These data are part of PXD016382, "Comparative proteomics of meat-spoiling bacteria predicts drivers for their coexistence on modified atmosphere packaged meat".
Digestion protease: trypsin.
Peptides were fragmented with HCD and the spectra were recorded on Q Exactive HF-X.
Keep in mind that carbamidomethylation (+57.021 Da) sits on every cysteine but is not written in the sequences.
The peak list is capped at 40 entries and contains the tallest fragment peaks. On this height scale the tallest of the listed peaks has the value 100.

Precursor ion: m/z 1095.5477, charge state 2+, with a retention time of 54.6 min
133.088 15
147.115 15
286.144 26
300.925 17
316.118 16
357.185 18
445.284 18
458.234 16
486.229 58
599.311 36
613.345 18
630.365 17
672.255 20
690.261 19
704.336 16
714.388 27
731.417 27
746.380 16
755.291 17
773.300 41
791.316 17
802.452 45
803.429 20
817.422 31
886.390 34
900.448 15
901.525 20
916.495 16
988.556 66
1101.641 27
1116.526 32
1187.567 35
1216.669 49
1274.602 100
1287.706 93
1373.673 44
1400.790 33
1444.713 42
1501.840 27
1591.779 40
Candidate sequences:
1. GLDAEIFAVSASEADTHLESK 0.99
PTMs: none
Formula: C94H148N24O36
Calculated mass: 2189.0488 Da
Matched intensity: 48%
Bonds covered: 13 of 20
Source protein: PTS sugar transporter subunit IIB (RAK27_08300, A0AAW9JYT5)
Neutral mass: 2189.081 Da
Marked peaks:
| m/z | ion |
|---|---|
| 1274.602 | y12 |
| 486.229 | b5 |
| 1373.673 | y13 |
| 1444.713 | y14 |
| 1591.779 | y15 |
| 599.311 | b6 |
| 1187.567 | y11 |
| 1116.526 | y10 |
| 817.422 | b8 |
| 714.388 | y6 |
| 286.144 | b3 |
| 613.345 | y5 |
| 357.185 | b4 |
| 746.380 | b7 |
| 458.234 | a5 |
| 316.118 | internal DAE |
| 916.495 | b9 |
| 900.448 | y8 |
| 147.115 | y1 |
Looks chimeric with: SGETEDATIADISVATNAGQIK/2 at m/z 1096.06, with y4 445.284, y6 630.365, y7 731.417, b8 791.316, y8 802.452, y9 901.525, y10 988.556, y11 1101.641, y12 1216.669, y13 1287.706, y14 1400.790, y15 1501.840